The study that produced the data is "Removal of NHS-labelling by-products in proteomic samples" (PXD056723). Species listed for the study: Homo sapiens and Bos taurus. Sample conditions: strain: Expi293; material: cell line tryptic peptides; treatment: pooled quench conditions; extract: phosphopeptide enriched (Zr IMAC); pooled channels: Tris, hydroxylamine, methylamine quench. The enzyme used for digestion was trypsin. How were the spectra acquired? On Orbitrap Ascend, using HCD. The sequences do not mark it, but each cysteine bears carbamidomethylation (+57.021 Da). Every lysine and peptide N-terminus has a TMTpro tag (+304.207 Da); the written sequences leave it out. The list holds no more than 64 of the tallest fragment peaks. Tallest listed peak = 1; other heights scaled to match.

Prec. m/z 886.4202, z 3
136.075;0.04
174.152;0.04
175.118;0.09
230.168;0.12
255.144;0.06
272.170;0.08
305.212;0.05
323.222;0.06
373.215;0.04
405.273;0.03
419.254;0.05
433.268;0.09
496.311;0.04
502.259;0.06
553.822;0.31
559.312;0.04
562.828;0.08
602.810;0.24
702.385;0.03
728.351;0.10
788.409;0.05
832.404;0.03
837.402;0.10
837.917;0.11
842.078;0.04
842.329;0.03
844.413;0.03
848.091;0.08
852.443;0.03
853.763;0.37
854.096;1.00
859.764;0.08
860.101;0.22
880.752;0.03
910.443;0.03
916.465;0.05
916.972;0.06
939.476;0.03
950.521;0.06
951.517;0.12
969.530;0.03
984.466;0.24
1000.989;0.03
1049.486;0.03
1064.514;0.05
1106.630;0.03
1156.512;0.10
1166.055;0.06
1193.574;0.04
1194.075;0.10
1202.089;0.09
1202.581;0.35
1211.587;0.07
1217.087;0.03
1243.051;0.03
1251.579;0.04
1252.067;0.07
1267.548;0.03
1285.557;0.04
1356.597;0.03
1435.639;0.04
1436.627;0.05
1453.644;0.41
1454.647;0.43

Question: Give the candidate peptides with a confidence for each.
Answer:
- QGS(+79.97)KDPAEGDGAQPEETPR (prob. 99%)

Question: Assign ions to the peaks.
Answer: [(175.118, "y1"), (255.144, "y2-NH3"), (272.170, "y2"), (305.212, "intact tag"), (373.215, "y3"), (405.273, "a1"), (433.268, "b1"), (496.311, "b4-H3PO4 2+"), (502.259, "y4"), (553.822, "b5-H3PO4 2+"), (559.312, "b3-H3PO4"), (602.810, "b5 2+"), (702.385, "b8-H3PO4 2+"), (728.351, "y6"), (788.409, "b10-H3PO4 2+"), (837.402, "b10 2+"), (852.443, "b12-H3PO4 2+"), (853.763, "precursor-H3PO4 3+"), (854.096, "precursor-H3PO4 3+ M+1"), (880.752, "precursor-NH3 3+"), (916.465, "b13-H3PO4 2+"), (916.972, "b13-H3PO4 2+ M+1"), (984.466, "y9"), (1000.989, "y16 2+"), (1106.630, "b5-H3PO4"), (1156.512, "y11"), (1267.548, "y12-H2O"), (1285.557, "y12"), (1356.597, "y13"), (1435.639, "y14-H2O"), (1436.627, "y14-NH3"), (1453.644, "y14"), (1454.647, "y14 M+1")]

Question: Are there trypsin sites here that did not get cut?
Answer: Yes: after K4 (1 in all).

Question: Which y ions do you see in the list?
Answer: y1, y2, y3, y4, y6, y9, y11, y12, y13, y14 and y16.